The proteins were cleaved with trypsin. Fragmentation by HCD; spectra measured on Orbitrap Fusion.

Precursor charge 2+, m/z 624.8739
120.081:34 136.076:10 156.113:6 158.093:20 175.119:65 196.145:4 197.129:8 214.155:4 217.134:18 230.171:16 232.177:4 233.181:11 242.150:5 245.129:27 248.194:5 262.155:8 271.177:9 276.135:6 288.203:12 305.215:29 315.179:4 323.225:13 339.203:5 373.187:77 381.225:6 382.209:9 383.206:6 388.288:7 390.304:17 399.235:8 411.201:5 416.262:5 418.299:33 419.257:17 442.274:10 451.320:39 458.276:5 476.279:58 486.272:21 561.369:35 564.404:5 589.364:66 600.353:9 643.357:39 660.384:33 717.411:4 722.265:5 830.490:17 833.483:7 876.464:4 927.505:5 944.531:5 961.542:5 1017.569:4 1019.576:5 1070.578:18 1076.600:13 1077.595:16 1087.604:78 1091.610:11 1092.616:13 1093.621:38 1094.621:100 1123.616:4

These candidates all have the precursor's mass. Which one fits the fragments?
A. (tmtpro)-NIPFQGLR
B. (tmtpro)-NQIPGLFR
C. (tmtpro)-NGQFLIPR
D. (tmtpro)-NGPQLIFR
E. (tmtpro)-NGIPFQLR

E - (tmtpro)-NGIPFQLR. b and y ions with a match: 6 for A, 3 for B, 4 for C, 4 for D and 10 for E.

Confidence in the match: 99%
Fragment assignments: {"120.081": "Imm-F", "158.093": "y(1)-NH3", "175.119": "y(1)", "271.177": "y(2)-NH3", "288.203": "y(2)", "305.215": "whole tag", "373.187": "int PFQ", "399.235": "y(3)-NH3", "416.262": "y(3)", "419.257": "b(1)", "476.279": "b(2)", "486.272": "int IPFQ", "561.369": "a(3)", "589.364": "b(3)", "643.357": "y(5)-NH3", "660.384": "y(5)", "830.490": "y(7)", "833.483": "b(5)", "961.542": "b(6)"}